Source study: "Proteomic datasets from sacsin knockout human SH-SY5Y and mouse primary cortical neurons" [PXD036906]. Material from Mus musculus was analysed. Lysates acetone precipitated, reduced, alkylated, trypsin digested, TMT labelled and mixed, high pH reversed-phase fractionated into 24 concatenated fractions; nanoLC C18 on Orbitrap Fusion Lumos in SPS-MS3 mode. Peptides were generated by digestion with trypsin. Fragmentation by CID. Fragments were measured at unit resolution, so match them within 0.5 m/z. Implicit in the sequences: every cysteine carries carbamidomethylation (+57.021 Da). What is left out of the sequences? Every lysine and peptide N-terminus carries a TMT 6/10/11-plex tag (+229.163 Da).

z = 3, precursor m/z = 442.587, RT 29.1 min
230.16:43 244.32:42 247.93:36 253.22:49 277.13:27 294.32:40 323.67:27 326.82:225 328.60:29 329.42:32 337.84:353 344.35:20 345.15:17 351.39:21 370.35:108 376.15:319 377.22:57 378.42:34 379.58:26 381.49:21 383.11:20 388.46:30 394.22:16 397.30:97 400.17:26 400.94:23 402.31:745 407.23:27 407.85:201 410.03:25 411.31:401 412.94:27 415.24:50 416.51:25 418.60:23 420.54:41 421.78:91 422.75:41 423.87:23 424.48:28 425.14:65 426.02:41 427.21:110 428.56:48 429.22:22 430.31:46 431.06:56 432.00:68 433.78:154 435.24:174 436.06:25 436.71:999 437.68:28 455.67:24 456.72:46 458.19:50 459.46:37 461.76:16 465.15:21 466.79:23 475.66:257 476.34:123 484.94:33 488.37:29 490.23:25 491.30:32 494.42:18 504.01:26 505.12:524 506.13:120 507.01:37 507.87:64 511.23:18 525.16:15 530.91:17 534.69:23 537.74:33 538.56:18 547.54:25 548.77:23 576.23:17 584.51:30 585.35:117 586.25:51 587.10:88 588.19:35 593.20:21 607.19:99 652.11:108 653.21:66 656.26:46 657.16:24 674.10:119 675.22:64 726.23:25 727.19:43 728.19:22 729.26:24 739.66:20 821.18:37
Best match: TQQSFEK (prob. 95%)
Calculated monoisotopic mass: 1324.7393 Da | Intensity explained: 57% | Measured neutral mass: 1324.739 Da | Order not fixed by the main ion series: T1-Q3
Explained peaks: 326.82: y3^2+ | 337.84: b4^2+ | 370.35: y4^2+ | 376.15: y1 | 377.22: y1 iso1 | 402.31: b5-18^2+ | 411.31: b5^2+ | 436.71: prec-18^3+ | 475.66: b6^2+ | 505.12: y2 | 506.13: y2 iso1 | 587.10: b3 | 588.19: b3 iso1 | 652.11: y3 | 674.10: b4 | 675.22: b4 iso1 | 821.18: b5